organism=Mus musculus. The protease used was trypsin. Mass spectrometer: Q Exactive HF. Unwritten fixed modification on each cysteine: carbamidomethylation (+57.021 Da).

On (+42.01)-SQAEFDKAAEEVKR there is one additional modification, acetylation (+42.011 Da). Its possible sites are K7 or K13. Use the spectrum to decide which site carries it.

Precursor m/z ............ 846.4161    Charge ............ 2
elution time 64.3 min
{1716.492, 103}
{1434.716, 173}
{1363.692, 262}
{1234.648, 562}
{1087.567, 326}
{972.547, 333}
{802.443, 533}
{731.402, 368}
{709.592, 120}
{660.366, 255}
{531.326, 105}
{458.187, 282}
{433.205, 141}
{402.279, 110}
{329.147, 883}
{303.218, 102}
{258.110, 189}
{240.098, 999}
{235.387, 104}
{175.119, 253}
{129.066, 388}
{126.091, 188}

The evidence from y5 at 660.366, y6 at 731.402 and y7 at 802.443 fits K7 and not K13. K7 bears the modification, and the peptide is (+42.01)-SQAEFDK(+42.01)AAEEVKR.

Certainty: 99%
Peak identities: 126.091 [imm. K(ac)-NH3]; 175.119 [y1]; 240.098 [b2-H2O]; 258.110 [b2]; 303.218 [y2]; 329.147 [b3]; 402.279 [y3]; 433.205 [int. FDK(+42.01)]; 458.187 [b4]; 531.326 [y4]; 660.366 [y5]; 731.402 [y6]; 802.443 [y7]; 972.547 [y8]; 1087.567 [y9]; 1234.648 [y10]; 1363.692 [y11]; 1434.716 [y12]